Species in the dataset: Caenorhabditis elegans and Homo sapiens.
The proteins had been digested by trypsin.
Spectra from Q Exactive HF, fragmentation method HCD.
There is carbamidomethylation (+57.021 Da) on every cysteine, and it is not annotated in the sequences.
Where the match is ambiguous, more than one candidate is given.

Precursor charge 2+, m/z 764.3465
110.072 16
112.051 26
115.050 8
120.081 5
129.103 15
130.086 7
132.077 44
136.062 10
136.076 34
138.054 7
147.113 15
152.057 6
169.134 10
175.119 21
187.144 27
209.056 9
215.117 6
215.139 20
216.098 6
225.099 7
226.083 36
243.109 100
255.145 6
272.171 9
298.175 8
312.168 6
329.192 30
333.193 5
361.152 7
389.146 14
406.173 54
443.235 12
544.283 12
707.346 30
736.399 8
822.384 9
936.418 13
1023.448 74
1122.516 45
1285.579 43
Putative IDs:
1. NQYVSNDYTNPGR, probability 0.98
Mods: none | Chemical formula: C64H94N20O24 | Explained intensity: 65% | Cleavages seen: 9 of 12 | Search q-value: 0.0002 | From protein: Protein containing ALS2cr12 (ALS2CR12) signature (pals-33, O01622) | Taxon: Caenorhabditis elegans | Observed mass: 1526.678 Da
Peak assignments: y1 175.119, y3 329.192, y4 443.235, y5 544.283, y6 707.346, y8 936.418, y9 1023.448, y10 1122.516, y11 1285.579, b2 243.109, b3 406.173, y3-NH3 312.168, b2-H2O 225.099, b2-NH3 226.083, b3-NH3 389.146, int TN 216.098, Y immonium 136.076